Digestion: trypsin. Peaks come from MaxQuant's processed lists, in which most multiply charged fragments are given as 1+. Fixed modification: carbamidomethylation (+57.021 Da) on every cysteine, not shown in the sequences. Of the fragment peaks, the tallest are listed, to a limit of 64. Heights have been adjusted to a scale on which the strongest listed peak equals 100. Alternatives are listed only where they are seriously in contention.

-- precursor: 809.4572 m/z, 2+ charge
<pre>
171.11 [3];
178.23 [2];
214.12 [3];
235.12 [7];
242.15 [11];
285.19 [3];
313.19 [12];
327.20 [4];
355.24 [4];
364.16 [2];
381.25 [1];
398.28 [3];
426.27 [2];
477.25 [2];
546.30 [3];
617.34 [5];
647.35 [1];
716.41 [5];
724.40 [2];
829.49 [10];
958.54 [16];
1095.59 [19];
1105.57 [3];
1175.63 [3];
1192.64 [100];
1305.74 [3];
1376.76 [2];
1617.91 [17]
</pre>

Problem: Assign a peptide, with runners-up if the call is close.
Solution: {"VAAALPHELVAGNVTR": "near certain, 99%"}

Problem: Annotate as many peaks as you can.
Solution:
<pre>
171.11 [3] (b2);
178.23 [2] (?);
214.12 [3] (int NV);
235.12 [7] (int PH);
242.15 [11] (b3);
285.19 [3] (a4);
313.19 [12] (b4);
327.20 [4] (int AAAL);
355.24 [4] (?);
364.16 [2] (int PHE);
381.25 [1] (?);
398.28 [3] (a5);
426.27 [2] (b5);
477.25 [2] (int LPHE);
546.30 [3] (y5);
617.34 [5] (y6);
647.35 [1] (int PHELVA);
716.41 [5] (y7);
724.40 [2] (y14++);
829.49 [10] (y8);
958.54 [16] (y9);
1095.59 [19] (y10);
1105.57 [3] (?);
1175.63 [3] (y11-NH3);
1192.64 [100] (y11);
1305.74 [3] (y12);
1376.76 [2] (y13);
1617.91 [17] (prec)
</pre>